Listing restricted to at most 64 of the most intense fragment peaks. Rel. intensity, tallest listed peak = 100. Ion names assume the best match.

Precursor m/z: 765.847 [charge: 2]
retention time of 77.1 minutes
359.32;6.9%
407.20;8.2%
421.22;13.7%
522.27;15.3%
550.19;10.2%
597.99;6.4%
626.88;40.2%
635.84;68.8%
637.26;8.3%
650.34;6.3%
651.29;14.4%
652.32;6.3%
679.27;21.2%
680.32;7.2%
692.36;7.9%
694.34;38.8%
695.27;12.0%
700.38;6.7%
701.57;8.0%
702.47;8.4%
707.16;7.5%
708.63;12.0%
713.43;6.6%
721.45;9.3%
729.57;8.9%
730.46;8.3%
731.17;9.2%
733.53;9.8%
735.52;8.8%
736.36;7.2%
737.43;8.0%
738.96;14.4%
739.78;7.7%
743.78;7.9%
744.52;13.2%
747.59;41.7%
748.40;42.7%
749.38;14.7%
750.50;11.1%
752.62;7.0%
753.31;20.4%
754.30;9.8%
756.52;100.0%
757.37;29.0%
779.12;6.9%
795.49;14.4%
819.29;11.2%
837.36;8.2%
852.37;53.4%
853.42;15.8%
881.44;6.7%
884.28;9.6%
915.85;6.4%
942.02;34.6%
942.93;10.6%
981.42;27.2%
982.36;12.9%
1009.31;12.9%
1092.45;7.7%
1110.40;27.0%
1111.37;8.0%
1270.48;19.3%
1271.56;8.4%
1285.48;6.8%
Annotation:
* 359.32 = y3
* 522.27 = y4
* 637.26 = y5
* 694.34 = y6
* 795.49 = y7
* 852.37 = y8
* 981.42 = y9
* 1110.40 = y10
* 1270.48 = y11
* 635.84 = y11^2
* 692.36 = y12^2
* 421.22 = b3
* 550.19 = b4
* 679.27 = b5
* 837.36 = b7
* 1009.31 = b9
* 1285.48 = b11
* 1092.45 = y10-H2O
* 626.88 = y11-H2O^2
* 819.29 = b7-H2O
* 651.29 = a5
* 756.52 = p-H2O^2
* 680.32 = b5 M+1
* 695.27 = y6 M+1
* 853.42 = y8 M+1
* 982.36 = y9 M+1
* 1111.37 = y10 M+1
* 1271.56 = y11 M+1
Call: FLC[+57.0215]EEGTGDYIAR (99%)
Elemental formula: C66H99N17O23S
Calculated mass: 1529.6820 Da
Residues the ladder does not order: A12-R13

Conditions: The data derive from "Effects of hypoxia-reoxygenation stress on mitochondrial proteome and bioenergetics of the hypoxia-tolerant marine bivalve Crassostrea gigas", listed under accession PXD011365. Sample organism: Magallana gigas. Sample details: material: gill mitochondria; extract: phosphoprotein-enriched mitochondrial proteins. Cleavage enzyme: trypsin. The spectra were recorded with CID fragmentation. Fragment m/z values are accurate only to about 0.5.